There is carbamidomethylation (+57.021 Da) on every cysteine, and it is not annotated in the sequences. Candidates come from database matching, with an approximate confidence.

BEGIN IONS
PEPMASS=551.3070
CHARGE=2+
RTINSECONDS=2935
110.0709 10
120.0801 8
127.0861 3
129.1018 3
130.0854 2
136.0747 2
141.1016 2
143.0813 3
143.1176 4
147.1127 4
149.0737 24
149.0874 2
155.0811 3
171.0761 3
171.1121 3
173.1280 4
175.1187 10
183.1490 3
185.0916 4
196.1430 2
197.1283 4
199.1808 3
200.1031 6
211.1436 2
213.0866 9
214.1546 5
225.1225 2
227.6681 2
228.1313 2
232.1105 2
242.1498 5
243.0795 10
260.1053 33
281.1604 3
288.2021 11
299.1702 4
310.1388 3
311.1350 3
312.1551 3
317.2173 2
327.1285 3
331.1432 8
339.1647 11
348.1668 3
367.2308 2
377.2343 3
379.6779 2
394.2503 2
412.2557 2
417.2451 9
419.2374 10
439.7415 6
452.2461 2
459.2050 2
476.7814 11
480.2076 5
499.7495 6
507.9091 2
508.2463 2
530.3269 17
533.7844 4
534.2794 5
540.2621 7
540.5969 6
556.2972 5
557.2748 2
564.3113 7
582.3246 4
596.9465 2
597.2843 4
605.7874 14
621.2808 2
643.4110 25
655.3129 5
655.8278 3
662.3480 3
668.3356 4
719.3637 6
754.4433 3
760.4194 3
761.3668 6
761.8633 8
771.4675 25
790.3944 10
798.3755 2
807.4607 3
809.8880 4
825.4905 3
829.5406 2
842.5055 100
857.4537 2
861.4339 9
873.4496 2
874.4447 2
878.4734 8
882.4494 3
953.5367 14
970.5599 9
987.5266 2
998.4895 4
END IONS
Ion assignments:
y1 175.1187
y2 288.2021
y3 417.2451
y4 530.3269
y5 643.4110
y6 771.4675
y7 842.5055
y8 970.5599
b2 260.1053
b3 331.1432
b4 459.2050
y6-NH3 754.4433
y6-H2O^2+ 377.2343
y7-NH3 825.4905
y8-NH3 953.5367
y8-H2O^2+ 476.7814
b2-NH3 243.0795
b6-NH3 668.3356
a2 232.1105
int(QA) 200.1031
int(QL-CO) 214.1546
int(QL) 242.1498
Suggested sequence: MQAQLLELR
Match confidence: 99%
Monoisotopic mass: 1100.6012 Da
Mass error: -1.6 ppm
Backbone bonds with an ion: 8 of 8
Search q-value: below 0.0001
Species: Homo sapiens
Neutral mass: 1100.599 Da
Order not shown by the fragments: none

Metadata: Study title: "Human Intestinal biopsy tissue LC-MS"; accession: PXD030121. The origin of the sample is Homo sapiens. Experimental condition: material: colon biopsy tissue; clinical group: severe ulcerative colitis; treatment: none (no infliximab history). Cleaved with trypsin. Instrument: Orbitrap Exploris 480; fragmentation: HCD.